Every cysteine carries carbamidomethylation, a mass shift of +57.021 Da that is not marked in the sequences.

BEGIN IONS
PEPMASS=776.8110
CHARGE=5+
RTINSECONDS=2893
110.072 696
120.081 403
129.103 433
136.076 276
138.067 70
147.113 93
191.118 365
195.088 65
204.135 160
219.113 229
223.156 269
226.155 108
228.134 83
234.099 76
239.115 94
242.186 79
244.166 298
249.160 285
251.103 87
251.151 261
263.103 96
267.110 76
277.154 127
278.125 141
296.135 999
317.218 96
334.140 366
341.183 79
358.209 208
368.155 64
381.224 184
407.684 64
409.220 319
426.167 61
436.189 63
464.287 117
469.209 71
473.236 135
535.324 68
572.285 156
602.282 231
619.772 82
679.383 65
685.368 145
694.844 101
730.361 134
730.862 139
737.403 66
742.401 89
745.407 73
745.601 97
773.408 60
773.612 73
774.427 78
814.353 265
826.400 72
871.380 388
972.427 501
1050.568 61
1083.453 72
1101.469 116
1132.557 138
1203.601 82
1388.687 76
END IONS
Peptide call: TGHIYLGAVNRIYKLSSDLKVLVTHETGPDEDNPK [fairly confident, 90%]
Molecular formula: C172H275N47O55
Precursor mass error: +0.5 ppm
Matched intensity: 68%
Cleavages seen: 14 of 34
Protein: Plexin-A4 (PLXNA4, Q9HCM2)
Neutral mass: 3879.019 Da
Order taken from the database: T1-H3, G7-T24, P29-D30
Ion assignments: 147.11 [y1], 244.17 [y2], 358.21 [y3], 473.24 [y4], 602.28 [y5], 814.35 [y7], 407.68 [y7++], 871.38 [y8], 972.43 [y9], 1101.47 [y10], 619.77 [y11++], 296.14 [b3], 409.22 [b4], 572.29 [b5], 685.37 [b6], 129.10 [y1-H2O], 226.16 [y2-H2O], 341.18 [y3-NH3], 1083.45 [y10-H2O], 278.13 [b3-H2O], 381.22 [a4], 773.41 [prec-NH3^5], 195.09 [GH internal], 223.16 [HI-CO internal], 228.13 [GAV internal], 239.12 [TH internal], 242.19 [KL internal], 249.16 [IY-CO internal], 251.15 [HI internal], 267.11 [HE internal], 277.15 [IY internal], 368.16 [THE internal], 110.07 [immonium H], 136.08 [immonium Y], 773.61 [prec-NH3^5 iso1]

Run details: The specimen is from Homo sapiens. Protease for the digest: trypsin. Peptides were fragmented with HCD.